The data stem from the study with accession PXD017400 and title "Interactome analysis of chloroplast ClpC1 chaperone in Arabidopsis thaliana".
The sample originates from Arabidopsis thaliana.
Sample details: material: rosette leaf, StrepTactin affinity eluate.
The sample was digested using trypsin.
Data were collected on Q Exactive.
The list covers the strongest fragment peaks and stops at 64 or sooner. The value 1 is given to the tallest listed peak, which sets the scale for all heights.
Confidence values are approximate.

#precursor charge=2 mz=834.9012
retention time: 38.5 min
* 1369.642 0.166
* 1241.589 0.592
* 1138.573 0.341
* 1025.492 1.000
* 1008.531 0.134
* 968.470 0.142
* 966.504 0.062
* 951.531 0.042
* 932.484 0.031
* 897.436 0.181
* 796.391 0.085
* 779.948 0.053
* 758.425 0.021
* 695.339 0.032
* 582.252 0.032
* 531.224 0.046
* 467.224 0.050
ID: GELQCIGATTLDEYR (confidence 50%); alternatively GELQCIGATTIDEYR (confidence 50%)
Precursor neutral mass: 1667.788 Da
Marked peaks under the best match:
| m/z | ion |
|---|---|
| 467.224 | y3 |
| 531.224 | b5 |
| 582.252 | y4 |
| 695.339 | y5 |
| 796.391 | y6 |
| 897.436 | y7 |
| 968.470 | y8 |
| 1025.492 | y9 |
| 1138.573 | y10 |
| 1241.589 | y11 |
| 1369.642 | y12 |